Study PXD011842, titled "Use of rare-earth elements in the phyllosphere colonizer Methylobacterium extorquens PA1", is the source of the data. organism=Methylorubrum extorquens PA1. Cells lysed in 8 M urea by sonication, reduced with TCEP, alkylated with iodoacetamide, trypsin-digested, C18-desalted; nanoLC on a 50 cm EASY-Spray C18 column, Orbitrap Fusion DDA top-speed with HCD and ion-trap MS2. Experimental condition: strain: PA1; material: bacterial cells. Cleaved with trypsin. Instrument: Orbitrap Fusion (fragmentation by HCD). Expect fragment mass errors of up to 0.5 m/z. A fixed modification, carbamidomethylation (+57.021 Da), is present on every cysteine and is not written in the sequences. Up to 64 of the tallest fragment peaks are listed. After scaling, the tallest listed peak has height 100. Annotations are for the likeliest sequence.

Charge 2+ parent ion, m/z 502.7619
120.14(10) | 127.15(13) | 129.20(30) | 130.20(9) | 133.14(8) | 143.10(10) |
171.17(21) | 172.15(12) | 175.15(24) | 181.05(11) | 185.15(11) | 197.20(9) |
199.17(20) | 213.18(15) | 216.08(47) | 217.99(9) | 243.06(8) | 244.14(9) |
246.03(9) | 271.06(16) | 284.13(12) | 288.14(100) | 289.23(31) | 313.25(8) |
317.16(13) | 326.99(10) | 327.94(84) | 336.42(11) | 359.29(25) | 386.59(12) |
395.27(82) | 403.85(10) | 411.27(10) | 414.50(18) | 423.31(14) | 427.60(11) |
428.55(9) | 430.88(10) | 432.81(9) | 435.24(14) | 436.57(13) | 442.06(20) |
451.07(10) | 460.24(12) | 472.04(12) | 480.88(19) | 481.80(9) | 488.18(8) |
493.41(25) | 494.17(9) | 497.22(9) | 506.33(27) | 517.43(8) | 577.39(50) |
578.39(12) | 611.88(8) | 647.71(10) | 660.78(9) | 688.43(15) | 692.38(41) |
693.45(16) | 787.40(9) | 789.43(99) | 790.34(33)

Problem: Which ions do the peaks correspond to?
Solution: 175.15 = y1, 246.03 = y2, 359.29 = y3, 506.33 = y4, 577.39 = y5, 692.38 = y6, 789.43 = y7, 395.27 = y7++, 216.08 = b2, 313.25 = b3, 488.18 = y4-H2O, 199.17 = b2-NH3, 120.14 = F immonium, 578.39 = y5 M+1, 693.45 = y6 M+1, 790.34 = y7 M+1

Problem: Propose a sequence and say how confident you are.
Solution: TNPDAFIAR
Estimated probability: 0.99

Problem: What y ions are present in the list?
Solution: y1, y2, y3, y4, y5, y6 and y7.